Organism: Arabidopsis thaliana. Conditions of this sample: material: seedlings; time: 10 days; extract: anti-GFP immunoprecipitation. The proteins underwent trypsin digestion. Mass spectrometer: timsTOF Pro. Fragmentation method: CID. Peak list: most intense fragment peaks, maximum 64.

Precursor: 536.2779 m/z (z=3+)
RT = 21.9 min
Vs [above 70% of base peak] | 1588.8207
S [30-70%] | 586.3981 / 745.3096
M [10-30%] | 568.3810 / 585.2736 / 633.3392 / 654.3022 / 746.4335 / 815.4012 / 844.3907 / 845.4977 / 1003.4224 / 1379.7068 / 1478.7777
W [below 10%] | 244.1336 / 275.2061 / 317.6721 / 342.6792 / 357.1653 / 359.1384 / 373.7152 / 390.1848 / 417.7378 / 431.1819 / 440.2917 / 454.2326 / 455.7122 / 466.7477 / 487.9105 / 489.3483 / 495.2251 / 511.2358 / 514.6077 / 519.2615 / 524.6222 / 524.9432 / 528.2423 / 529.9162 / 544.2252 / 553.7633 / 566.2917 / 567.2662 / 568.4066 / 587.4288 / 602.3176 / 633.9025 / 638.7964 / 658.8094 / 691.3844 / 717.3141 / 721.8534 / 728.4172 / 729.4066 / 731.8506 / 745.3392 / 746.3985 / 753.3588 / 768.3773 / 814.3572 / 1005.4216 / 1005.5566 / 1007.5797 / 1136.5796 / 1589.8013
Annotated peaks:
275.2061  y2
489.3483  y4
586.3981  y5
746.4335  y6
373.7152  y6^2+
845.4977  y7
1136.5796  y9
1379.7068  y11
1478.7777  y12
568.3810  y5-H2O
728.4172  y6-H2O
729.4066  y6-NH3
454.2326  b4-NH3
585.2736  b5-NH3
745.3096  b6-NH3
844.3907  b7-NH3
1003.4224  b8-H2O
721.8534  b12-H2O^2+
244.1336  int(DK)
357.1653  int(VC[Carbamidomethyl]P)
440.2917  int(PTLK)
Candidate: QVDKMC[Carbamidomethyl]VC[Carbamidomethyl]PTLKK
Est. probability: 99%
Backbone bonds with an ion: 8 of 12; Source protein: 2S seed storage protein 5 (SESA5, Q9FH31); Precursor neutral mass: 1605.812 Da